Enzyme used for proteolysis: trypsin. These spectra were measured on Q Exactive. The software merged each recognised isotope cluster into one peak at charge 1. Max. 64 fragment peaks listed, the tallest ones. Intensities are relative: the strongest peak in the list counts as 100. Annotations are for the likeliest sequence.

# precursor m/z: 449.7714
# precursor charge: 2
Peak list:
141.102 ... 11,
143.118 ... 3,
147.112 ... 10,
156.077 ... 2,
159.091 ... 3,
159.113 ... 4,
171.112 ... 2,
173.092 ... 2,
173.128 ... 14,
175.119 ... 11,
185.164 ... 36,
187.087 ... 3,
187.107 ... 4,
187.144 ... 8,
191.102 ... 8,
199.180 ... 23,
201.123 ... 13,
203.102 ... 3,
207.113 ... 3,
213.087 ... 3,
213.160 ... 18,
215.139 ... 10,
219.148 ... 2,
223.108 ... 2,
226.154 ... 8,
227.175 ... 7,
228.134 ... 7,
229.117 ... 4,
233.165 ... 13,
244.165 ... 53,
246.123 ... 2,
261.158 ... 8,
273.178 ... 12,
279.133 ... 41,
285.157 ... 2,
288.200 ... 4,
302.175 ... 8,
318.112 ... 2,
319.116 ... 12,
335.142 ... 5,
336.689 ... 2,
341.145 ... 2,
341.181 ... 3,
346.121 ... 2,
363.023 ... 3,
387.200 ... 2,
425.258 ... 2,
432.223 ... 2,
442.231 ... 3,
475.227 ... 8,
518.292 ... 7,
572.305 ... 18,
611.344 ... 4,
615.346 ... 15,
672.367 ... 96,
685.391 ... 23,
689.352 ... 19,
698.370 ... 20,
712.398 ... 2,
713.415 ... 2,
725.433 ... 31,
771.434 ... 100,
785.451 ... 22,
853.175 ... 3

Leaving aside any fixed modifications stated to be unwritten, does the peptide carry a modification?
Negative.

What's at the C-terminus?
It is arginine (R).

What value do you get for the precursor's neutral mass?
The m/z less the proton mass (1.00728), all multiplied by 2, is 897.528 Da.

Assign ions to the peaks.
y6 672.37; a2 199.18; y7 785.45; y5 615.35; y1 175.12; b2 227.18; y4 518.29; y2 288.20; b6 611.34; y6²⁺ 336.69

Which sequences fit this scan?
1. ILGPETLR (confidence 99%)

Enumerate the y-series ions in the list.
y1, y2, y4, y5, y6 and y7.

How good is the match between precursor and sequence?
Compared with the calculated m/z (449.7715), the error amounts to -0.1 ppm.